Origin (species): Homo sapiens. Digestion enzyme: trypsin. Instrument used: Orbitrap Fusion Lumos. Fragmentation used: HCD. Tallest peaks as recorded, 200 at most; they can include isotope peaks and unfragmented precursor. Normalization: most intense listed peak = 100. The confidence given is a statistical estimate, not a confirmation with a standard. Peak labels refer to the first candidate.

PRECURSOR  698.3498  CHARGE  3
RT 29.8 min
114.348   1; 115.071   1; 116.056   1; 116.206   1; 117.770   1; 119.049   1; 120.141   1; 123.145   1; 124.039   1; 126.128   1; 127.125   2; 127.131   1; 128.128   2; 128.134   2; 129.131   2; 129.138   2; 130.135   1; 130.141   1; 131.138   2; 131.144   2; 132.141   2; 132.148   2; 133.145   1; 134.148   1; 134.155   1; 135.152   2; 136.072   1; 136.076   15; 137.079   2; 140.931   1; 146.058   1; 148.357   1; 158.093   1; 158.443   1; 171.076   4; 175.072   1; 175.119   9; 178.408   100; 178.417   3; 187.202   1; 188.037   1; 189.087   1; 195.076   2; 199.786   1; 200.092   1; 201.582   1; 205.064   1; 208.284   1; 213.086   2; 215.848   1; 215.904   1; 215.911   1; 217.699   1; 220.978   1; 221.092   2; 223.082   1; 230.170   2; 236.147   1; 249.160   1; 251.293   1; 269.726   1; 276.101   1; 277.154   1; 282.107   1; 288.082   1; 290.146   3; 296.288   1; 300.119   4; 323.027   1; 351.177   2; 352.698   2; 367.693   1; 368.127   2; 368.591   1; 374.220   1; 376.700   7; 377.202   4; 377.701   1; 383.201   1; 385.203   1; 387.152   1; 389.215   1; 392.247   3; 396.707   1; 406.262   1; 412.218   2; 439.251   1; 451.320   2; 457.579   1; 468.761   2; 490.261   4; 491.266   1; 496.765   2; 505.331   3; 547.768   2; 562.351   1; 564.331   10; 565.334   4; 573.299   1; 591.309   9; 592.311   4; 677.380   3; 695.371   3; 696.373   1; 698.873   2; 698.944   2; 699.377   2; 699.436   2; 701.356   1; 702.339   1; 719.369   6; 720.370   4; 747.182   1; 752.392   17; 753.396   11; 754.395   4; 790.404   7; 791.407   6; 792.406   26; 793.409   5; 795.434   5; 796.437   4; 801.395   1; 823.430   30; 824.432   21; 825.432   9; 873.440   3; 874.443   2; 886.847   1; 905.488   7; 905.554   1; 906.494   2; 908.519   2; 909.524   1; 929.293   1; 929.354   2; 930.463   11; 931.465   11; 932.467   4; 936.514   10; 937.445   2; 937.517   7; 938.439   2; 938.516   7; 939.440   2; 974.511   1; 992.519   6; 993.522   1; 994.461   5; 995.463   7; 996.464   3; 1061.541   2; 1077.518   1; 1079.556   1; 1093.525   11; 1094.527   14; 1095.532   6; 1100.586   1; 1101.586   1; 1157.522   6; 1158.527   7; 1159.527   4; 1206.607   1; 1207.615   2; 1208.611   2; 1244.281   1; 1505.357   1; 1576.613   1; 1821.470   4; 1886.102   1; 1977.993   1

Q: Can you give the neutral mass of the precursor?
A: The m/z less the proton mass (1.00728), all multiplied by 3, is 2092.028 Da.

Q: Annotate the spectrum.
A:
126.128  tag reporter
127.125  tag reporter
127.131  tag reporter
128.128  tag reporter
128.134  tag reporter
129.131  tag reporter
129.138  tag reporter
130.135  tag reporter
130.141  tag reporter
131.138  tag reporter
131.144  tag reporter
132.141  tag reporter
132.148  tag reporter
133.145  tag reporter
134.148  tag reporter
134.155  tag reporter
135.152  tag reporter
136.076  imm Y
137.079  imm Y 13C
158.093  y1-NH3
175.119  y1
276.101  internal-GM(ox)A
290.146  y2
368.127  internal-YGM(ox)
389.215  y3
406.262  b1
490.261  y4
491.266  y4 13C
564.331  b3
565.334  b3 13C
573.299  y5-H2O
591.309  y5
592.311  y5 13C
695.371  b4
696.373  b4 13C
701.356  y6-H2O
702.339  y6-NH3
719.369  y6
720.370  y6 13C
752.392  b5
753.396  b5 13C
754.395  b5 13C2
790.404  y7
791.407  y7 13C
795.434  a6
796.437  a6 13C
823.430  b6
824.432  b6 13C
825.432  b6 13C2
873.440  y8-CH4SO
874.443  y8-CH4SO 13C
908.519  a7
909.524  a7 13C
930.463  y9-CH4SO
931.465  y9-CH4SO 13C
932.467  y9-CH4SO 13C2
936.514  b7
937.445  y8
937.517  b7 13C
938.516  b7 13C2
994.461  y9
1093.525  y10-CH4SO
1094.527  y10-CH4SO 13C
1095.532  y10-CH4SO 13C2
1157.522  y10
1158.527  y10 13C
1159.527  y10 13C2
1206.607  y11-CH4SO
1207.615  y11-CH4SO 13C
1208.611  y11-CH4SO 13C2

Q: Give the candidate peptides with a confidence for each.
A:
1) (tmtpro)-TTGMGAIYGM(ox)AQTTVDR (confidence 0.99)

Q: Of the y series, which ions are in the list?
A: y1, y2, y3, y4, y5, y6, y7, y8, y9 and y10.